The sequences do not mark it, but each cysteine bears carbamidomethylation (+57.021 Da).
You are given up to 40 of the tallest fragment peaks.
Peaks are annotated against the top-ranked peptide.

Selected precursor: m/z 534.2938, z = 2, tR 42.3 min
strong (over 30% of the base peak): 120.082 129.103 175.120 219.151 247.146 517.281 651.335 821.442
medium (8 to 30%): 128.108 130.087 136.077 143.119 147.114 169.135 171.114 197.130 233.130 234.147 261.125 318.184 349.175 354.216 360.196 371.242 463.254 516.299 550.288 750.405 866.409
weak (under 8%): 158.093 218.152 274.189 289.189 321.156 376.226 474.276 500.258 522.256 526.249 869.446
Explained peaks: 147.114: y1 +K, 218.152: y2 +A, 289.189: y3 +A, 376.226: y4 +S, 463.254: y5 +S, 550.288: y6 +S, 651.335: y7 +T, 750.405: y8 +V, 821.442: y9 +A, 247.146: b2 +FV, 318.184: b3 +A, 129.103: y1-18, 130.087: y1-17, 219.151: a2, 143.119: int VA-28, 171.114: int VA, 120.082: Imm-F
Ranked matches:
* FVAVTSSSAAK (near certain, 99%)
Mods: none
Formula: C47H78N12O16
Calculated monoisotopic mass: 1066.5659 Da
Precursor error: +6.7 ppm
Backbone bonds with an ion: 9 of 10
Order taken from the database: F1-V2

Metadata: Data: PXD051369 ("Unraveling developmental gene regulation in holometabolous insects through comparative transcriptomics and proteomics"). Sample origin: Bombyx mori. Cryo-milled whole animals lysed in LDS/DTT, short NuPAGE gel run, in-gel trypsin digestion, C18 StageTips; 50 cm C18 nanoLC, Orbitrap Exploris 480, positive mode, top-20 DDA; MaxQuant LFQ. Peptides were generated by digestion with trypsin. Acquisition: HCD on Orbitrap Exploris 480.